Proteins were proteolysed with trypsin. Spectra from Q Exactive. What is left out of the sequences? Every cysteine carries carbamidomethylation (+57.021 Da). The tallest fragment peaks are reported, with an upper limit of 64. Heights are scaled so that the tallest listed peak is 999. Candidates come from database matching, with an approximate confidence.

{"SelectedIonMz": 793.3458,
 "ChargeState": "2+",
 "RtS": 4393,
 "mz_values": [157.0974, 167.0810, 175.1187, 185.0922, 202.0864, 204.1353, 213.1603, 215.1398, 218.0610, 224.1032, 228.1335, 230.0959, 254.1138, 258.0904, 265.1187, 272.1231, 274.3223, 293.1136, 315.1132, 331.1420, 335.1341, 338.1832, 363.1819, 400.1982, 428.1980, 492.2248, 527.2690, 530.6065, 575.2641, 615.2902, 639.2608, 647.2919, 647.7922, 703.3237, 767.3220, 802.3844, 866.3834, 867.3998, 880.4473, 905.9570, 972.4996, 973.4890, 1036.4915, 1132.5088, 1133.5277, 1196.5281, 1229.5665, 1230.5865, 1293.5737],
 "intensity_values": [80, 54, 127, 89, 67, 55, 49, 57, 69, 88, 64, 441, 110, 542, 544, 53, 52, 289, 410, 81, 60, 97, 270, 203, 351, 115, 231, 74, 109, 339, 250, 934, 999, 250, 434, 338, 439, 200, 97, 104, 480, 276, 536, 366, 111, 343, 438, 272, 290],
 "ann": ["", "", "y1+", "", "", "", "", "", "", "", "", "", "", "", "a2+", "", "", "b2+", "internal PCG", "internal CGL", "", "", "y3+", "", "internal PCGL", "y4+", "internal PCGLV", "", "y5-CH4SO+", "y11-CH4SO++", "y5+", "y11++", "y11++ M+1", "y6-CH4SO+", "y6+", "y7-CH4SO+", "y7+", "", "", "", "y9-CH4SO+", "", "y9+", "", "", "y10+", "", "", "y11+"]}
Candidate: YEPCGLVQM[+15.9949]EGMR
P(correct): 0.99
Mods: oxidation on M9; Formula: C65H104N18O22S3; Theoretical neutral mass: 1584.6735 Da; Matched intensity: 66%; Bonds covered: 9 of 12; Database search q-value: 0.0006; Residues whose order the peaks leave open: Y1-E2, G5-L6, G11-M12